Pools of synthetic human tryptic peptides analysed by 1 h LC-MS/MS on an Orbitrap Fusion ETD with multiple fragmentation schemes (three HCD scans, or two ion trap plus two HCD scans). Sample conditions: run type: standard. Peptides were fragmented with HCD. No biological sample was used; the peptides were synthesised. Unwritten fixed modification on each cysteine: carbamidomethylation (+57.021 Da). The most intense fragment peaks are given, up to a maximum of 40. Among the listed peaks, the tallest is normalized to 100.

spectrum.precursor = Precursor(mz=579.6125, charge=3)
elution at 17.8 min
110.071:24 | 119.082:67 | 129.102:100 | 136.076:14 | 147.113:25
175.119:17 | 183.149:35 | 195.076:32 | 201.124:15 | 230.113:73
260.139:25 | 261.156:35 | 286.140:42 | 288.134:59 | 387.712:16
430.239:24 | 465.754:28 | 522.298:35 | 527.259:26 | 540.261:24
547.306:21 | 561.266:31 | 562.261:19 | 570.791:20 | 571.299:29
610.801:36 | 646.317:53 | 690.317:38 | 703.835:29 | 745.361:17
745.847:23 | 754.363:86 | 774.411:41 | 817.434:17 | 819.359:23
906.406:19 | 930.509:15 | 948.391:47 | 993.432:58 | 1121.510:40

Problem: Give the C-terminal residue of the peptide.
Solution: K = lysine.

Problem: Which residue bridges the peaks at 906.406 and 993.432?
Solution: The spacing of 87.026 matches serine (S), whose residue mass is 87.032.

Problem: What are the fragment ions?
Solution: 147.113 y1 +K, 261.156 y2 +N, 527.259 y4 +HE, 690.317 y5 +Y, 819.359 y6 +E, 906.406 y7 +S, 993.432 y8 +S, 1121.510 y9 +K, 561.266 y9^2+, 610.801 y10^2+ +V, 703.835 y11^2+ +W, 754.363 y12^2+ +T, 230.113 b2 +TQ, 129.102 y1-H2O, 745.361 y12-H2O^2+, 745.847 y12-NH3^2+, 260.139 internal TW-CO, 288.134 internal TW, 110.071 H immonium, 136.076 Y immonium

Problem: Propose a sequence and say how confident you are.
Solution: TQTWVKSSEYHENK [near certain]

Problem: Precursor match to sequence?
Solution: The deviation from the calculated m/z of 579.6128 is -0.5 ppm.

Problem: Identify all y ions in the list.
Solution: y1, y2, y4, y5, y6, y7, y8, y9, y10, y11 and y12.